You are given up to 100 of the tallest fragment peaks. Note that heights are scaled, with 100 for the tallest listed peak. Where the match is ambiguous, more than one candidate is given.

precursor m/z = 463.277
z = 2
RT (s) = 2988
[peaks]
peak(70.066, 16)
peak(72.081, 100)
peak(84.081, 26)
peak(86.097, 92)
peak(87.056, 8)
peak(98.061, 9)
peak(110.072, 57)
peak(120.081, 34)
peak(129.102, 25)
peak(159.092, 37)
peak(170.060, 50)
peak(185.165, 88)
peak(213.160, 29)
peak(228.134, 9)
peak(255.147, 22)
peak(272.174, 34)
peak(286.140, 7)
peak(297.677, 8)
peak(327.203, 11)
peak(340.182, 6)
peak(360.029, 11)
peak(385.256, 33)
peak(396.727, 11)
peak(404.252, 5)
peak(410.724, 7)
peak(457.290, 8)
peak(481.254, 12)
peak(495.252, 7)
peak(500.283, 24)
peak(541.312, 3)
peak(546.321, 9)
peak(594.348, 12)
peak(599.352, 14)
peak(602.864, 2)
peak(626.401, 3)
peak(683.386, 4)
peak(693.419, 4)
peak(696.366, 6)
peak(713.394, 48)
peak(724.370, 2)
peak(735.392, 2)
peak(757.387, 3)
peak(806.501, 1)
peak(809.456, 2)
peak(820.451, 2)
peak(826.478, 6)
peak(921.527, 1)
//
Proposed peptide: VLNVDIPR (confidence 99%)
Bonds covered: 6 of 7
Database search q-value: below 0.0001
Observed mass: 924.539 Da
Residues whose order the peaks leave open: P7-R8
Ions assigned: 72.081 -> V immonium, 86.097 -> L/I immonium, 185.165 -> a2, 713.394 -> y6, 272.174 -> y2, 385.256 -> y3, 213.160 -> b2, 500.283 -> y4, 255.147 -> y2-NH3, 70.066 -> P immonium, 599.352 -> y5, 327.203 -> b3, 228.134 -> LN internal, 87.056 -> N immonium, 696.366 -> y6-NH3, 826.478 -> y7, 809.456 -> y7-NH3
Apparently also in the isolation window: WIGLDLVHGKPR (3+), giving 457.290 -> y4, 594.348 -> y5, 693.419 -> y6, 806.501 -> y7, 921.527 -> y8

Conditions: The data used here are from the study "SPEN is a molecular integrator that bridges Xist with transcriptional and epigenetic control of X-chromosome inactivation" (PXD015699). Organism(s): Mus musculus. Digest: trypsin. Fragmentation by HCD; spectra measured on Q Exactive HF-X.